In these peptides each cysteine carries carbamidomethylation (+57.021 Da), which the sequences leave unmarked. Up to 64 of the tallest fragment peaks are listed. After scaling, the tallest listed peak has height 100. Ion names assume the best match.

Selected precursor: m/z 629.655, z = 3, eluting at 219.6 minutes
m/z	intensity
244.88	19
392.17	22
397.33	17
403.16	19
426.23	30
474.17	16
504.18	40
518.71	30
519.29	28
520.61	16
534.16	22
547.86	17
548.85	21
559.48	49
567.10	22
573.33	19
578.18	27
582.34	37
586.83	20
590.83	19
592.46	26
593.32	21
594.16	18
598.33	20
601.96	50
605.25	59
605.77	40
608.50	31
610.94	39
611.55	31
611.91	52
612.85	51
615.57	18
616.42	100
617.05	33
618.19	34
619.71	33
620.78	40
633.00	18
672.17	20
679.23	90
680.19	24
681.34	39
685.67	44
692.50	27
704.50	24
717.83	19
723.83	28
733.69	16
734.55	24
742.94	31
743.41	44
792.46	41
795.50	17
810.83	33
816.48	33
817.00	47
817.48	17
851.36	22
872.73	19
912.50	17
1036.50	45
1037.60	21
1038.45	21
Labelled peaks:
403.16 b4
426.23 b8^2
504.18 b5
518.71 y8^2
592.46 y9^2
605.25 b6
679.23 y5
680.19 y5+i
692.50 y11^2
704.50 b7
742.94 y12^2
792.46 y6
816.48 y13^2
851.36 b8
1036.50 y8
1037.60 y8+i
Candidate: AALFTTVM(ox)PFIFNYVH [0.99]
Mods: oxidation on M8
Elemental formula: C92H131N19O22S
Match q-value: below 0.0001
Residues whose order the peaks leave open: A1-L3, P9-F10, F12-H16

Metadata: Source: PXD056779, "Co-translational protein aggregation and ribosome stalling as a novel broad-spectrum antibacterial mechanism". The analysed material came from Escherichia coli. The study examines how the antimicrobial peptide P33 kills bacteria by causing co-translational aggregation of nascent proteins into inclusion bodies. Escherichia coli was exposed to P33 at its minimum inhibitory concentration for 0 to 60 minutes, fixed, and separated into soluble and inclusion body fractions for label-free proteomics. Sample details: material: cells. Digested with trypsin. Instrument | LTQ Orbitrap Elite. Low-resolution MS/MS; allow 0.5 m/z on fragment masses.